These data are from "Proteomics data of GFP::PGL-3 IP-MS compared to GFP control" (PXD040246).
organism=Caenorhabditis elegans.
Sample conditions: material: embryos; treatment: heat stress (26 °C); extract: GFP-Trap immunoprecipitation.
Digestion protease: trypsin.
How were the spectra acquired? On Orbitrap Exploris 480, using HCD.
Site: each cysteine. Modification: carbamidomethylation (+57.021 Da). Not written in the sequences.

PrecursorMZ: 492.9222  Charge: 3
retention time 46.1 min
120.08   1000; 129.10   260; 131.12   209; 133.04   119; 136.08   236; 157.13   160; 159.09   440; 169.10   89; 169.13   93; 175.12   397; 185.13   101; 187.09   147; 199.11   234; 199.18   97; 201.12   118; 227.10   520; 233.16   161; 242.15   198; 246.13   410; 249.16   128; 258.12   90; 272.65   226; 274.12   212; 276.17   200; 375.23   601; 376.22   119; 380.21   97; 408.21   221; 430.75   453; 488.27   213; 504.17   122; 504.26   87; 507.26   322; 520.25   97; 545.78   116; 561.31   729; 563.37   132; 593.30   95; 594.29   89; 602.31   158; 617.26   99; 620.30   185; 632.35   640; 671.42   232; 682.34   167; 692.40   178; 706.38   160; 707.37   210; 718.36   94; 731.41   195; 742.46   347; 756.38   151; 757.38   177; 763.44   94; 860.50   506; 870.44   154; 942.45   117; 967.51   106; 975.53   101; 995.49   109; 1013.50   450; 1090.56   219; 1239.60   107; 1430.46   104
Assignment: ICLDDPAEFLKR
How sure: 0.99
Alternatives: -
Modifications: only the fixed ones | Molecular formula: C65H105N17O20S | Theoretical neutral mass: 1475.7443 Da | Explained intensity: 33% | Backbone bonds with an ion: 9 of 11 | Organism: Caenorhabditis elegans | Measured neutral mass: 1475.745 Da | Residues whose order the peaks leave open: F9-K11
Matched peaks:
mz,ion
120.08,immonium F
133.04,immonium C(cam)
175.12,y(1)
246.13,a(2)
274.12,b(2)
430.75,y(7)(2+)
488.27,y(8)(2+)
504.17,internal-CLDD
545.78,y(9)(2+)
563.37,y(4)
602.31,y(10)(2+)
617.26,b(5)
682.34,y(11)(2+)
692.40,y(5)
763.44,y(6)
860.50,y(7)
975.53,y(8)
1090.56,y(9)